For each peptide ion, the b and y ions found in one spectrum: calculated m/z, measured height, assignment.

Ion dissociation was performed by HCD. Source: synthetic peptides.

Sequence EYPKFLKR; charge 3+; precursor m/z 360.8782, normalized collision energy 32
> 175.12  270 [y1]
> 282.19  30 [y4²⁺]
> 303.21  190 [y2]
> 346.23  210 [y5²⁺]
> 394.76  410 [y6²⁺]
> 416.30  280 [y3]
> 476.29  20 [y7²⁺]
> 563.37  999 [y4]
> 691.46  559 [y5]
> 788.51  20 [y6]

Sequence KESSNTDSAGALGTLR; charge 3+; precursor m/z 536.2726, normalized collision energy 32
> 175.12  70 [y1]
> 258.14  10 [b2]
> 280.18  70 [y5²⁺]
> 288.20  30 [y2]
> 324.15  20 [b6²⁺]
> 345.18  20 [b3]
> 381.67  10 [b7²⁺]
> 389.25  90 [y3]
> 425.18  60 [b8²⁺]
> 432.21  20 [b4]
> 446.27  999 [y4]
> 460.70  10 [b9²⁺]
> 489.21  50 [b10²⁺]
> 524.73  10 [b11²⁺]
> 546.25  60 [b5]
> 559.36  490 [y5]
> 630.39  140 [y6]
> 647.30  50 [b6]
> 687.41  609 [y7]
> 758.45  120 [y8]
> 762.33  120 [b7]
> 845.48  110 [y9]
> 849.36  110 [b8]
> 920.40  40 [b9]
> 960.51  20 [y10]
> 977.42  170 [b10]
> 1048.45  210 [b11]

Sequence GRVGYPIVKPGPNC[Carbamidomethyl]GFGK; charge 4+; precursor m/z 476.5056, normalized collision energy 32
> 147.11  70 [y1]
> 204.13  100 [y2]
> 214.13  40 [b2]
> 267.15  40 [b5²⁺]
> 315.67  559 [b6²⁺]
> 351.20  30 [y3]
> 370.22  240 [b4]
> 390.18  40 [y7²⁺]
> 408.22  80 [y4]
> 457.58  280 [y13³⁺]
> 467.22  599 [y9²⁺]
> 531.26  230 [y10²⁺]
> 533.28  999 [b5]
> 562.83  40 [b11²⁺]
> 568.25  70 [y5]
> 580.80  260 [y11²⁺]
> 637.34  160 [y12²⁺]
> 682.30  20 [y6]
> 685.87  140 [y13²⁺]
> 743.42  60 [b7]
> 779.35  70 [y7]
> 836.37  80 [y8]
> 842.49  50 [b8]
> 933.42  929 [y9]
> 1061.52  50 [y10]
> 1160.59  40 [y11]

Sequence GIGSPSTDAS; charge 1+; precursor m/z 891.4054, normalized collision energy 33
> 171.11  30 [b2]
> 315.17  50 [b4]
> 499.25  40 [b6]
> 577.25  999 [y6]
> 600.30  50 [b7]
> 664.28  100 [y7]
> 715.33  90 [b8]
> 721.30  100 [y8]
> 786.36  110 [b9]